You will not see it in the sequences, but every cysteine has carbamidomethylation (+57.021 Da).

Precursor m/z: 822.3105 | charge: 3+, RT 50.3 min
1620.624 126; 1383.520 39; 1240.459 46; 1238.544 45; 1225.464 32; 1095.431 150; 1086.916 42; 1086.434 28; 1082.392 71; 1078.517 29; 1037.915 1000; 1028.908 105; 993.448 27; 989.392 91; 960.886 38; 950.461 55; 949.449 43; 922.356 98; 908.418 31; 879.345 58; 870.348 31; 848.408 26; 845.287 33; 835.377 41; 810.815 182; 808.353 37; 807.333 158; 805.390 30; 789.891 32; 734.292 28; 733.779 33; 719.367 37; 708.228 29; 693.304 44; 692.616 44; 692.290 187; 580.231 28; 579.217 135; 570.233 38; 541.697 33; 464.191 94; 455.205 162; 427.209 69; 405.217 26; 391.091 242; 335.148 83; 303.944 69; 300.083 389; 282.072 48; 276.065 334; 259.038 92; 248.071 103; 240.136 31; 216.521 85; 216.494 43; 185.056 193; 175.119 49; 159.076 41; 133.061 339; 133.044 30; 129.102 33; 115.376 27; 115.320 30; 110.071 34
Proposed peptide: DCDPGYHPGPEGTCDDIDECR (99%)
Precursor mass error: +3.8 ppm
Bond coverage: 15 of 20
Species: Mus musculus
Neutral mass: 2463.910 Da
Order taken from the database: D1-C2, P8-G9, P10-E11, G12-T13, D16-I17
Ion assignments:
y1	175.119
y2	335.148
y3	464.191
y4	579.217
y6	807.333
y7	922.356
y8	1082.392
y8 2+	541.697
y10	1240.459
y12 2+	733.779
y14	1620.624
y14 2+	810.815
y15 2+	879.345
y16 2+	960.886
y17 2+	989.392
y18 2+	1037.915
y19 2+	1095.431
b2	276.065
b3	391.091
b6	708.228
b7	845.287
b11	1225.464
b13	1383.520
y15-H2O 2+	870.348
y18-H2O 2+	1028.908
y19-H2O 2+	1086.434
y19-NH3 2+	1086.916
a2	248.071
internal GT	159.076
internal PGYH	455.205
imm(H)	110.071
imm(C(cam))	133.044

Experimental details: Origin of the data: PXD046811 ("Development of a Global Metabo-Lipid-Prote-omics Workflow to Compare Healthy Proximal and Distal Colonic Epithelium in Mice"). Sample origin: Mus musculus. The sample: genotype: wild type; health: healthy. The protease used was trypsin. MS2 spectra: HCD, acquired on Q Exactive HF-X.